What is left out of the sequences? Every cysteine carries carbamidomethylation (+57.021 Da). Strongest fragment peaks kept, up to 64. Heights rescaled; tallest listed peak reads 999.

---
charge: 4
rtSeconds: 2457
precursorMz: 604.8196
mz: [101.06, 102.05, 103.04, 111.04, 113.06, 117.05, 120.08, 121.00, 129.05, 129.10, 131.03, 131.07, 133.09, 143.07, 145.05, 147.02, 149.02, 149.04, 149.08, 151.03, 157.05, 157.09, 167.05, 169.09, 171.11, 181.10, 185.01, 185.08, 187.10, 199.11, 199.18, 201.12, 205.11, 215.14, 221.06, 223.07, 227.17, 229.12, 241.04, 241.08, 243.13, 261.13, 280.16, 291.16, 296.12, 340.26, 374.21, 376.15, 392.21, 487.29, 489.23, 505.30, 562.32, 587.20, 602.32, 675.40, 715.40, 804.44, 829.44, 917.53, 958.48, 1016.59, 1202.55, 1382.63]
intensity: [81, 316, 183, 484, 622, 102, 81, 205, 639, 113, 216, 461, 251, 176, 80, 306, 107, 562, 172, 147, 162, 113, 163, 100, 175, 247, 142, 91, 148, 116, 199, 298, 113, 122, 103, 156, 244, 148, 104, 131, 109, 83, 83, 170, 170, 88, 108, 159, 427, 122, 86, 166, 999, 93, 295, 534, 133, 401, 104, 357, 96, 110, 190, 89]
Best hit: ILLM[Oxidation]DLNEEDPTVLELGITGSK [99%]
Calculated mass: 2415.2455 Da
Precursor mass error: +1.6 ppm
Bond coverage: 16 of 21
From protein: Serum paraoxonase/arylesterase 1 (PON1, P27169)
Species: Homo sapiens
Precursor neutral mass: 2415.249 Da
Matched peaks: y6 at 562.32, y7 at 675.40, y4 at 392.21, y8 at 804.44, y9 at 917.53, imm E at 102.05, b5 at 602.32, b2 at 227.17, a2 at 199.18, b10 at 1202.55, y3 at 291.16, y5 at 505.30, int(LM[Oxidation]D) at 376.15, b6 at 715.40, b4 at 487.29, y1-H2O at 129.10, y10 at 1016.59, y4-H2O at 374.21, b7 at 829.44, b8 at 958.48, b12-H2O at 1382.63, b3 at 340.26, int(LLM[Oxidation]D) at 489.23

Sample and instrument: Sample from Homo sapiens. Recorded for this sample: material: high density lipoprotein (HDL) particles; clinical group: healthy control; fraction: SCX salt step 200 mM; method: 2D SCX/RP LC-MS/MS, Q Exactive. The digesting enzyme was trypsin. Spectra were acquired by HCD fragmentation.